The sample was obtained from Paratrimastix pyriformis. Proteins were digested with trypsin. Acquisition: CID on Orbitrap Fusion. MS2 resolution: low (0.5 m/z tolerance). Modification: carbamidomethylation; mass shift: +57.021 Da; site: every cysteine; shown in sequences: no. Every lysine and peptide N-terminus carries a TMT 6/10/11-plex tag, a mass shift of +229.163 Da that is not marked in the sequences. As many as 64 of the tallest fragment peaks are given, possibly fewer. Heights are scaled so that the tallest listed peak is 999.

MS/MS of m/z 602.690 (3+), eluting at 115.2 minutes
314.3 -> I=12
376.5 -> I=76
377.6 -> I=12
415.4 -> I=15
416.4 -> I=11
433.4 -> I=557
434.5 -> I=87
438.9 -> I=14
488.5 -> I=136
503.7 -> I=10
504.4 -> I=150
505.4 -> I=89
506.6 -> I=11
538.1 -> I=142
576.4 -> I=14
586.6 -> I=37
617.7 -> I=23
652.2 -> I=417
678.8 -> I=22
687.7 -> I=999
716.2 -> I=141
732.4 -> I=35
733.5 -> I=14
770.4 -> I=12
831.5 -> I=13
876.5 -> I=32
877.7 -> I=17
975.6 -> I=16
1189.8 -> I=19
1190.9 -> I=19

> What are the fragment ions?
376.5 is y1 +K, 433.4 is y2 +G, 504.4 is y3 +A, 617.7 is y4 +L, 732.4 is y5 +D, 876.5 is b7, 975.6 is b8 +V, 488.5 is b8 2+, 538.1 is b9 2+ +V, 1189.8 is b10 +D, 652.2 is b11 2+ +L, 687.7 is b12 2+ +A, 716.2 is b13 2+ +G, 377.6 is y1 isotope, 733.5 is y5 isotope, 877.7 is b7 isotope

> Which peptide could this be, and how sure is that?
1) GFAVSGQVVDLAGK: 0.99

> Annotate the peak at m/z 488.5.
Identity of m/z 488.5: b8 2+ - the first 8 residues (GFAVSGQV), charge 2+.

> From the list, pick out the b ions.
b7, b8, b9, b10, b11, b12 and b13.